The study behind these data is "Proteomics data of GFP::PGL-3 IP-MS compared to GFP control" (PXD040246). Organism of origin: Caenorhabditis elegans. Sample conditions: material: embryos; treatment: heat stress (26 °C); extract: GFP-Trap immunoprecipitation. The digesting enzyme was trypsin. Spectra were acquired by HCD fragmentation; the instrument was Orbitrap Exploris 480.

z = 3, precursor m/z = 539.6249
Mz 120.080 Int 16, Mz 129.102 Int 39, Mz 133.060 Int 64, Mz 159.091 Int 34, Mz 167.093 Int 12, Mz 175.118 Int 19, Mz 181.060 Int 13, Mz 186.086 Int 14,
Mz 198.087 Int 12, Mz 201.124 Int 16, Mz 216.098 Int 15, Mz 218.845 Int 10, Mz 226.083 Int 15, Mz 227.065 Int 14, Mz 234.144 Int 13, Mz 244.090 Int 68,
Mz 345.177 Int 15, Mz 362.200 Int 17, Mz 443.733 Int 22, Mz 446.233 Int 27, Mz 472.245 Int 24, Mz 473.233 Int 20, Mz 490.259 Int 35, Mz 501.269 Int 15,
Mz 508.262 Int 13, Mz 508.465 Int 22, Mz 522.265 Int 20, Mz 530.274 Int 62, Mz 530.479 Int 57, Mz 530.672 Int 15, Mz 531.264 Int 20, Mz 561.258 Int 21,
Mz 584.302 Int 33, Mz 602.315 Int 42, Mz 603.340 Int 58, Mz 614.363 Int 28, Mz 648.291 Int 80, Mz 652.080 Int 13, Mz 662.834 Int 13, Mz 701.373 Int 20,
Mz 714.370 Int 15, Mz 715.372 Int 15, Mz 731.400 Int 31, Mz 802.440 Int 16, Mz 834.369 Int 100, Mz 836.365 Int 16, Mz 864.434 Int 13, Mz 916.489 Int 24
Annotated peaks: 129.10 y1-H2O, 234.14 y2, 345.18 y3-NH3, 362.20 y3, 443.73 b8++, 472.25 y4-H2O, 473.23 y4-NH3, 490.26 y4, 501.27 b4, 584.30 b5-H2O, 602.32 b5, 603.34 y5, 701.37 b6, 714.37 y6-NH3, 731.40 y6, 802.44 y7, 916.49 y8
Peptide call: KSE[Carbamidomethyl]VTVNAQLQQSK (0.65) or [Carbamidomethyl]-KSEVTVNAQLQQSK (0.05) or anything else (0.30)
Positional isomers that this scan does not fully resolve.
Observed mass: 1615.853 Da